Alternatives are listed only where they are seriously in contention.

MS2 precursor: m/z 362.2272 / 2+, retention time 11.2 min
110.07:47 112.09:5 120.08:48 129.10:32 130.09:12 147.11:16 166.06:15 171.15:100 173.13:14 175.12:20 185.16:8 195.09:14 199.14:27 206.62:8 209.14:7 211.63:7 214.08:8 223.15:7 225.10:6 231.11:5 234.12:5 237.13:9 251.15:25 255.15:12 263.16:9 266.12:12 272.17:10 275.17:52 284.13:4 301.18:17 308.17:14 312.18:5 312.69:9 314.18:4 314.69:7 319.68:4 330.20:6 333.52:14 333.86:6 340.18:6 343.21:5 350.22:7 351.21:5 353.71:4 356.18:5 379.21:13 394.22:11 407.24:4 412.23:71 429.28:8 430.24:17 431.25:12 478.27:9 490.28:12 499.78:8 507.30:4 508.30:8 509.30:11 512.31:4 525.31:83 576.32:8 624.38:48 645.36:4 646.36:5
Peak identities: 147.11 (y1) | 275.17 (y3) | 412.23 (y4) | 206.62 (y4^2) | 525.31 (y5) | 263.16 (y5^2) | 624.38 (y6) | 312.69 (y6^2) | 199.14 (b2) | 129.10 (y1-18) | 130.09 (y1-17) | 394.22 (y4-18) | 171.15 (a2) | 195.09 (internal-HG) | 223.15 (internal-IH-28) | 251.15 (internal-IH) | 266.12 (internal-HGA) | 308.17 (internal-IHG) | 350.22 (internal-VIH) | 379.21 (internal-IHGA) | 407.24 (internal-VIHG) | 110.07 (immonium H)
Interpretation: VVIHGAK
Match probability: 99%
Modifications: none | Formula: C33H58N10O8 | Monoisotopic mass: 722.4439 Da | Precursor mass error: -5.6 ppm | Share of listed intensity explained: 62% | Measured neutral mass: 722.440 Da

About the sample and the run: Protease: trypsin. Spectra from Orbitrap Exploris 480, fragmentation method HCD.